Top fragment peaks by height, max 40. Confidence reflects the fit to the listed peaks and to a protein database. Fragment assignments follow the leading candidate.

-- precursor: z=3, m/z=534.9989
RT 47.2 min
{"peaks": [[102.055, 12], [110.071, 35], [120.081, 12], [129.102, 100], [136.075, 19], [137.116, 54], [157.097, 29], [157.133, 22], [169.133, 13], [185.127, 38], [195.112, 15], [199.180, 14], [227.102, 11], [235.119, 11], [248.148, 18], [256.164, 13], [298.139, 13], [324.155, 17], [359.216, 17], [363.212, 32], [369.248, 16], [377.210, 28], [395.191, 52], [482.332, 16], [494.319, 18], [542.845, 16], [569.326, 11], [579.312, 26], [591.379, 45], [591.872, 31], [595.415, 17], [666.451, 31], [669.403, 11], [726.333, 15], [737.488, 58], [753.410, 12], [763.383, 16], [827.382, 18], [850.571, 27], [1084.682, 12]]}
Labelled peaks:
ion	m/z
a2+	129.102
y7+	737.488
y1+	185.127
Imm-H	110.071
internal-EK(+8.01)P	363.212
y6+	666.451
b2+	157.097
b7++	377.210
y8+	850.571
y9++	494.319
y5+	595.415
y4+	482.332
y3+	369.248
y10++	542.845
internal-PP	195.112
y2+	256.164
Imm-E	102.055
y10+	1084.682
b7+	753.410
internal-PH	235.119
Possible peptides: {"GVEK(+8.01)PPHLAALILAR(+10.01)": "99%"}
Mods: a heavy SILAC label on K4 and a heavy SILAC label on R15
Calculated mass: 1601.9736 Da
Share of listed intensity explained: 55%
Cleavages seen: 11 of 14
Taxon: Homo sapiens
Precursor neutral mass: 1601.975 Da

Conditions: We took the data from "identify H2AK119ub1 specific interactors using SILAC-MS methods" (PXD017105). Origin (species): Homo sapiens. The sample: strain: HEK293T; material: nuclear extract pull-down; extract: mononucleosome pull-down, in-gel digest; bait: H2AK119ub1 mononucleosome and unmodified H2A mononucleosome mixed. Enzyme: trypsin. Spectra from Q Exactive, fragmentation method HCD.